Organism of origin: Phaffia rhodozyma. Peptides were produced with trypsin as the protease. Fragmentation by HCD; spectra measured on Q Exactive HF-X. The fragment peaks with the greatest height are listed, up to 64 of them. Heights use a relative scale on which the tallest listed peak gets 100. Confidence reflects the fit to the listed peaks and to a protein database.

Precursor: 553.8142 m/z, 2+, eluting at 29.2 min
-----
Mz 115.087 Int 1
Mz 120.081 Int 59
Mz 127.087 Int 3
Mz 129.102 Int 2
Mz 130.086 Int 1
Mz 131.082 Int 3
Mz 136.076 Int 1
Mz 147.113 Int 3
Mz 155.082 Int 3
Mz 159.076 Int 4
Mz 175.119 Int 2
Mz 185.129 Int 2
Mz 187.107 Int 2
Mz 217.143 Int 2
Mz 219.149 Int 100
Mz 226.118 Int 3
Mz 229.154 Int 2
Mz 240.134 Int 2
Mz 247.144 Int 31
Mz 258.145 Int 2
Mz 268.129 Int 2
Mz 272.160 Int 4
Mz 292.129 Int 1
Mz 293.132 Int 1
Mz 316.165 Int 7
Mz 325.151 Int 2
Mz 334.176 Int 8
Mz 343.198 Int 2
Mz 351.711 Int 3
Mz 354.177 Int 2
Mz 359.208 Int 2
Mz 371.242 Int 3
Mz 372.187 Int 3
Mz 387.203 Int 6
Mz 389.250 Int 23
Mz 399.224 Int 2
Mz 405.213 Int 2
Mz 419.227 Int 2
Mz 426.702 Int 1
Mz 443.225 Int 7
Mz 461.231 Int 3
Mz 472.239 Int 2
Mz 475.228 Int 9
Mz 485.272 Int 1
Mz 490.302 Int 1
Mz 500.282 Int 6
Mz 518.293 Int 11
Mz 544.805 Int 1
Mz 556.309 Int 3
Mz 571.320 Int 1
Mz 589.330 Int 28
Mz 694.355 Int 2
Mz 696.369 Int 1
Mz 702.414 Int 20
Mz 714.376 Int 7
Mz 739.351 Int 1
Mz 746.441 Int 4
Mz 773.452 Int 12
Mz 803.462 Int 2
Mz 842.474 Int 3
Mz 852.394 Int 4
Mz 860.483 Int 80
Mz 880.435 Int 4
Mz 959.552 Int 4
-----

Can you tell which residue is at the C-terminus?
That is lysine (K).

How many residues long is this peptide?
It contains 9 residues.

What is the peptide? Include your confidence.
{"FVSALAEK[GG]K": 0.99}

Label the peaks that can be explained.
120.081 imm(F), 129.102 y1-H2O, 130.086 y1-NH3, 131.082 int SA-CO, 147.113 y1, 159.076 int SA, 185.129 int AL, 187.107 int VS, 219.149 a2, 240.134 int VSA-H2O, 247.144 b2, 258.145 int VSA, 272.160 int SAL, 316.165 b3-H2O, 334.176 b3, 343.198 y5-NH3 2+, 351.711 y5 2+, 354.177 int EK[GG]-H2O, 371.242 y2-H2O, 372.187 int EK[GG], 387.203 b4-H2O, 389.250 y2, 405.213 b4, 443.225 int AEK[GG], 490.302 a5, 500.282 b5-H2O, 518.293 b5, 544.805 prec-H2O 2+, 556.309 int LAEK[GG], 571.320 b6-H2O, 589.330 b6, 702.414 y5, 773.452 y6, 842.474 y7-H2O, 860.483 y7, 959.552 y8

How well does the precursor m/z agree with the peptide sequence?
Error +0.6 ppm vs. calculated m/z 553.8139.

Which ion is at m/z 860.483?
The ion y7 accounts for m/z 860.483: the last 7 residues (SALAEKK), charge 1+.